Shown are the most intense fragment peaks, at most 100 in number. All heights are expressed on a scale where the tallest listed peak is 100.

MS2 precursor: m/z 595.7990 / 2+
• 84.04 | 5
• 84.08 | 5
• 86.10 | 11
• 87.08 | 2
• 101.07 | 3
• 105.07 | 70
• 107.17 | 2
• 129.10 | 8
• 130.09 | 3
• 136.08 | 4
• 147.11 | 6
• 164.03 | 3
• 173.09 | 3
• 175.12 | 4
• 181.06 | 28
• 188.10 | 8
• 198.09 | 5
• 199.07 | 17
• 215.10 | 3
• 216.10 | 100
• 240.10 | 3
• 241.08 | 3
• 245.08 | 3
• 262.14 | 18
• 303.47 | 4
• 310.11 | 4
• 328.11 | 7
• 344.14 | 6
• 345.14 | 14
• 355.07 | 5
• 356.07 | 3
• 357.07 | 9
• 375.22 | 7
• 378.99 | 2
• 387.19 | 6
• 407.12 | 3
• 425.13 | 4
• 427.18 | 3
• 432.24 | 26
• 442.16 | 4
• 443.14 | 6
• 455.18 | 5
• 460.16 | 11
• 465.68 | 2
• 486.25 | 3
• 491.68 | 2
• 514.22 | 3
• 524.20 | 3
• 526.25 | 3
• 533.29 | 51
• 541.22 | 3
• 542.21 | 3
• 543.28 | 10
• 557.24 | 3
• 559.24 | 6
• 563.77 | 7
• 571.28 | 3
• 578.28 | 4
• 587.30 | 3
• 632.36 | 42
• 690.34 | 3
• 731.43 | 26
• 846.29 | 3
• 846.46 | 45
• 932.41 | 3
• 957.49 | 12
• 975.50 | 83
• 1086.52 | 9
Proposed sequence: SQEDVVTGLDK
Conf.: high
Error: +0.7 ppm
Share of listed intensity explained: 72%
Bonds covered: 9 of 10
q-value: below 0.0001
Observed mass: 1189.583 Da
Residues the ladder does not order: S1-Q2
Fragment annotation:
m/z 147.11: y1
m/z 262.14: y2
m/z 375.22: y3
m/z 432.24: y4
m/z 533.29: y5
m/z 632.36: y6
m/z 731.43: y7
m/z 846.46: y8
m/z 975.50: y9
m/z 216.10: b2
m/z 345.14: b3
m/z 460.16: b4
m/z 559.24: b5
m/z 129.10: y1-H2O
m/z 130.09: y1-NH3
m/z 957.49: y9-H2O
m/z 543.28: y10-H2O^2
m/z 198.09: b2-H2O
m/z 199.07: b2-NH3
m/z 328.11: b3-NH3
m/z 442.16: b4-H2O
m/z 443.14: b4-NH3
m/z 541.22: b5-H2O
m/z 542.21: b5-NH3
m/z 188.10: a2
m/z 215.10: DV internal
m/z 245.08: ED internal
m/z 344.14: EDV internal
m/z 387.19: TGLD internal
m/z 84.04: imm E-H2O
m/z 84.08: imm K-NH3
m/z 86.10: imm L/I
m/z 101.07: imm Q

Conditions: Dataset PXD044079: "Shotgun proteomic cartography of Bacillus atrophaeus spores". The specimen is from Bacillus atrophaeus ATCC 9372. Recorded for this sample: strain: ATCC 9372; material: spores; extract: SDS-PAGE single band, trypsin digest. The digestion used trypsin. MS instrument: Q Exactive HF.